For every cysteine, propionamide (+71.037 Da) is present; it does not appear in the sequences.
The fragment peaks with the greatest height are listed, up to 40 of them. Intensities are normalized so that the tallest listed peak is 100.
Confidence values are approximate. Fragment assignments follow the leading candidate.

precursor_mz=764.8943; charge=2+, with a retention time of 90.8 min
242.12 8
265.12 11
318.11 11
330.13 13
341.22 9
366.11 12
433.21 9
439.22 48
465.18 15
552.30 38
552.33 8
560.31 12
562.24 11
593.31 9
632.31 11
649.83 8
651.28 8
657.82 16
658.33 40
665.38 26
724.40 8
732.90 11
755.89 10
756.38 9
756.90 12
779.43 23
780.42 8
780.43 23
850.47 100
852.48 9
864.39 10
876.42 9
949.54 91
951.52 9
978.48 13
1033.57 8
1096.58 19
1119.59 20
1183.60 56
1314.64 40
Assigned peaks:
y7: 850.47
y8: 949.54
y10: 1183.60
y3: 439.22
y11: 1314.64
y4: 552.30
y5: 665.38
y6: 779.43
y9: 1096.58
y11^2: 657.82
int(MSM(ox)V): 465.18
b5-18: 562.24
prec-64^2: 732.90
b8: 864.39
prec-18^2: 755.89
b4: 433.21
prec-17^2: 756.38
Proposed sequence: TLMSM(ox)VANLLYEK (high)
Mods: oxidation on M5 | Molecular formula: C67H113N15O21S2 | Calculated mass: 1527.7677 Da | Explained intensity: 65% | Cleavages seen: 9 of 12 | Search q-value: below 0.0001 | Organism: Homo sapiens | Measured neutral mass: 1527.774 Da | Order not fixed by the main ion series: T1-L2, Y11-K13

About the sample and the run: Sample species: Homo sapiens. Sample details: material: cerebral cortex; clinical group: chronic traumatic encephalopathy; extract: sarkosyl-insoluble fraction. Proteins were subjected to digestion with trypsin. Run on timsTOF Pro.